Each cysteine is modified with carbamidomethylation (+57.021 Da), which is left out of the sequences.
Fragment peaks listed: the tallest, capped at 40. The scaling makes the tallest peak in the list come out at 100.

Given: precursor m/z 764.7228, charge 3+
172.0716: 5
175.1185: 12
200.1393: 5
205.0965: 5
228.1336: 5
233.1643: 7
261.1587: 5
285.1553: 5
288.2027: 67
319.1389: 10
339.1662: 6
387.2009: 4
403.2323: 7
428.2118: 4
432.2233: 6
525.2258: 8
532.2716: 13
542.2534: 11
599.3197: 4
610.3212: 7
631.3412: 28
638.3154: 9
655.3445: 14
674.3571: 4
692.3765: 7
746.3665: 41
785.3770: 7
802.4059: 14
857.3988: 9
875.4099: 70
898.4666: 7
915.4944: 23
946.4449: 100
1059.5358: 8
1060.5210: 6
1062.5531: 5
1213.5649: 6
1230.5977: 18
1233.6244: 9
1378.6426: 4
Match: IGEQNIFLFGNLAEDVEDIR (99%)
PTMs: none | Calculated mass: 2291.1434 Da | Precursor mass error: +1.4 ppm | Bond coverage: 15 of 19 | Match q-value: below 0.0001 | Protein match: Alpha-1,4 glucan phosphorylase (SMACR_09126, A0A8S8ZGG3)
Annotation:
internal GN	172.07
y1	175.12
internal NI-CO	200.14
internal FG	205.10
internal NI	228.13
internal IF-CO	233.16
internal IF	261.16
internal GNL	285.16
y2	288.20
internal FGN	319.14
y3	403.23
b4	428.21
internal LFGN	432.22
b5-NH3	525.23
y4	532.27
b5	542.25
y5	631.34
b6-NH3	638.32
b6	655.34
y6	746.37
b7-NH3	785.38
b7	802.41
y7-H2O	857.40
y7	875.41
b8-NH3	898.47
b8	915.49
y8	946.44
y9	1059.54
b9	1062.55
y11-NH3	1213.56
y11	1230.60
b11	1233.62

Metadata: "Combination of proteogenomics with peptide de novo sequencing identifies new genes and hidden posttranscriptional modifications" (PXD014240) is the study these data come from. Organism(s): Sordaria macrospora. Conditions of this sample: strain: R19027 (wild type); genotype: wild type; genome: PRJNA391581; material: mycelium; time: 7 days; medium: BMM liquid medium; method: trypsin digestion, pH 8. Proteins were subjected to digestion with trypsin.